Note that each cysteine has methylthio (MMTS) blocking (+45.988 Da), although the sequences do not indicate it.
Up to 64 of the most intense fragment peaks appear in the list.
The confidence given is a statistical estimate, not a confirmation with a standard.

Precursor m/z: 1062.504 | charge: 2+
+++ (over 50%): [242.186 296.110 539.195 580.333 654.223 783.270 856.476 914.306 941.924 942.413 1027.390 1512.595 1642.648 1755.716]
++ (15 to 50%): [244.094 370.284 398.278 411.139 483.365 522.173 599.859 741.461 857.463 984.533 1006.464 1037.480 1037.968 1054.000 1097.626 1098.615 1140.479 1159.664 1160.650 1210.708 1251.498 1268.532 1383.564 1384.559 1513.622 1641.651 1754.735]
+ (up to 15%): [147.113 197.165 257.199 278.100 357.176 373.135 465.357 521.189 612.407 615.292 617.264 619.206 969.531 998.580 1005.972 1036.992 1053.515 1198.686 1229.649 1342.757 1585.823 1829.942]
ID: LKKLEEDQIIMEDQN[+0.9840]CK - 0.99
Molecular formula: C88H150N22O32S3
Taxon: Mus musculus
Order taken from the database: none
Fragment matches:
m/z 147.113: y1
m/z 296.110: y2
m/z 411.139: y3
m/z 539.195: y4
m/z 654.223: y5
m/z 783.270: y6
m/z 914.306: y7
m/z 1027.390: y8
m/z 1140.479: y9
m/z 1268.532: y10
m/z 1383.564: y11
m/z 1512.595: y12
m/z 1641.651: y13
m/z 1754.735: y14
m/z 941.924: y15²⁺
m/z 1005.972: y16²⁺
m/z 242.186: b2
m/z 370.284: b3
m/z 483.365: b4
m/z 612.407: b5
m/z 741.461: b6
m/z 856.476: b7
m/z 984.533: b8
m/z 1097.626: b9
m/z 1210.708: b10
m/z 1585.823: b13
m/z 278.100: y2-H2O
m/z 521.189: y4-H2O
m/z 522.173: y4-NH3
m/z 1251.498: y10-NH3
m/z 465.357: b4-H2O
m/z 1053.515: prec-H2O²⁺
m/z 1054.000: prec-NH3²⁺
m/z 244.094: internal-DQ
m/z 257.199: internal-KK
m/z 357.176: internal-DQI
m/z 373.135: internal-EDQ
m/z 1006.464: y16²⁺ M+1
m/z 1384.559: y11 M+1
m/z 1642.648: y13 M+1

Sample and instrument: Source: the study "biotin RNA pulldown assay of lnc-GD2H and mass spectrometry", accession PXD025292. Sample source (organism): Mus musculus. The sample: strain: C2C12; material: myoblast cell protein extract; treatment: biotinylated lnc-GD2H RNA pulldown; extract: streptavidin RNA pulldown, excised gel band. The peptides come from proteins digested with trypsin. The instrument used was Q Exactive.